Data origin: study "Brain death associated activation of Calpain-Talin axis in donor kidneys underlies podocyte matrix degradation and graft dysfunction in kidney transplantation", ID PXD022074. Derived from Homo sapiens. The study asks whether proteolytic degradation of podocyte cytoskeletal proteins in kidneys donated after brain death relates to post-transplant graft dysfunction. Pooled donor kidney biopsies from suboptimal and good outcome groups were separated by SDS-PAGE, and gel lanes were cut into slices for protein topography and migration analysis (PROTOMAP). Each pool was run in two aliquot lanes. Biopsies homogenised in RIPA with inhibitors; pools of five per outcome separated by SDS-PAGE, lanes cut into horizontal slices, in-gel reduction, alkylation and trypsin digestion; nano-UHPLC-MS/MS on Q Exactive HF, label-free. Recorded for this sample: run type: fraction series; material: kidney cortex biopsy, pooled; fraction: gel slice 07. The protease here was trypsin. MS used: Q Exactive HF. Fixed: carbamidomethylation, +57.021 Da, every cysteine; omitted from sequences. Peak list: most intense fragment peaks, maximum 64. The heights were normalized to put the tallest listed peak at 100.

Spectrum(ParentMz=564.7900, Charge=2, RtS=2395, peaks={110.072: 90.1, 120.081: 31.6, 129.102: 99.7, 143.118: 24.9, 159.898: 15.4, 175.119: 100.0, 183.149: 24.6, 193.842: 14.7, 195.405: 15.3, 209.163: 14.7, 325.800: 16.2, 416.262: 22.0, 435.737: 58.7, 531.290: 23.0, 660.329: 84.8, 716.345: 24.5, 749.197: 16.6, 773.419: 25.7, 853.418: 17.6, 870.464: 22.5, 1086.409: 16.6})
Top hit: SGGGPLEDLQR - highly likely
Chemical formula: C46H77N15O18; Monoisotopic mass: 1127.5571 Da; Mass error: +7.4 ppm; Matched intensity: 44%; Bond coverage: 6 of 10; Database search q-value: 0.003; Protein: Protein mono-ADP-ribosyltransferase PARP10 (PARP10, Q53GL7); Organism: Homo sapiens
Interpreted peaks: 175.119 y1, 416.262 y3, 531.290 y4, 660.329 y5, 773.419 y6, 870.464 y7, 435.737 y7++